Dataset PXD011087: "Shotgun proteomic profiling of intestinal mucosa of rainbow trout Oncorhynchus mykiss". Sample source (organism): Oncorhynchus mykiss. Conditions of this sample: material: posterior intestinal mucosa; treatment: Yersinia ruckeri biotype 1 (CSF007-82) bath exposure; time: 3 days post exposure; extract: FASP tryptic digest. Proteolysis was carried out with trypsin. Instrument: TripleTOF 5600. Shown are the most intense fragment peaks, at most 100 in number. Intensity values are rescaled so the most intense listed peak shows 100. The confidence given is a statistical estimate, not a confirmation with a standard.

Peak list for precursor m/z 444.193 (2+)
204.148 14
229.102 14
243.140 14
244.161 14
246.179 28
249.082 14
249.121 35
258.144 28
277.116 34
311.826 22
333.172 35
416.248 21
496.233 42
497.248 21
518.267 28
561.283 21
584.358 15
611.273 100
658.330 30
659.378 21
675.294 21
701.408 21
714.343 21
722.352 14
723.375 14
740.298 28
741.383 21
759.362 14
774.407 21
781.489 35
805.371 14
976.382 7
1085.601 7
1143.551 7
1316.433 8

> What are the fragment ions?
y3 = 333.172 | y4 = 496.233 | y6 = 740.298 | b2 = 277.116 | y2-H2O = 258.144 | a2 = 249.121

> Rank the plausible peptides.
FEDYGEK
Match confidence: very strong
Other candidates: none

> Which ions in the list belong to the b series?
b2.

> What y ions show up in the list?
y3, y4 and y6.

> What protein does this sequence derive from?
SAP domain-containing protein (A0A8K9XQ11), residues 413 to 419; it is shared, with other genes numbering 10.